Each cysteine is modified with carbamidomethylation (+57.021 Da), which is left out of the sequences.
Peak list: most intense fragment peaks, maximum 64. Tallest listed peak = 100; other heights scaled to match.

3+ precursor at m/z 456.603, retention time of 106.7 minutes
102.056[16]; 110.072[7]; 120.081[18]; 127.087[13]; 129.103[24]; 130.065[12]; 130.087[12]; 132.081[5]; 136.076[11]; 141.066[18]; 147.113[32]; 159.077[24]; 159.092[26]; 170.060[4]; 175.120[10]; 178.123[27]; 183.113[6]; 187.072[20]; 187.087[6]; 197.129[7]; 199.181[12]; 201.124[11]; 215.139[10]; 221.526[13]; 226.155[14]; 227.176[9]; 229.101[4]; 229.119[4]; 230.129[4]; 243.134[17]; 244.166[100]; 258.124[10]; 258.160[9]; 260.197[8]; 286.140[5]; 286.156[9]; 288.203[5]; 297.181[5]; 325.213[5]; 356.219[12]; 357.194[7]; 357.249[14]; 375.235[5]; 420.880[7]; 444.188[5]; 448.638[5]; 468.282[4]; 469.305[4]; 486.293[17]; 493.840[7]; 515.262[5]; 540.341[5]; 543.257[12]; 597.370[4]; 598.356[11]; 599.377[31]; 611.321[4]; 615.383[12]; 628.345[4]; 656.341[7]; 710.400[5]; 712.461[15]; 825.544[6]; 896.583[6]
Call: GEVWALLLEIPK
Est. probability: 0.99
Modifications: none
Elemental formula: C66H106N14O17
Theoretical neutral mass: 1366.7860 Da
Observed mass: 1366.787 Da
Residues the ladder does not order: G1-E2
Assignments: Imm-E (102.056), y1-H2O (129.103), y1-NH3 (130.087), y1 (147.113), a2 (159.077), Imm-W (159.092), b2 (187.072), internal-LL-CO (199.181), internal-EV-CO (201.124), internal-LE-CO (215.139), y2-H2O (226.155), internal-LL (227.176), internal-EV (229.119), internal-WA-CO (230.129), internal-LE (243.134), y2 (244.166), internal-WA (258.124), internal-VW-CO (258.160), b3 (286.140), internal-VW (286.156), internal-LLE (356.219), internal-VWA (357.194), y3 (357.249), y4-H2O (468.282), internal-LLLE (469.305), y4 (486.293), a5 (515.262), b5 (543.257), y5 (599.377), a6 (628.345), b6 (656.341), y6 (712.461), y7 (825.544), y8 (896.583)

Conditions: The sample analysed here came from Homo sapiens. Sample details: material: bladder tissue; method: LC-MS/MS, Q Exactive HF. The proteins underwent trypsin digestion. These are HCD spectra.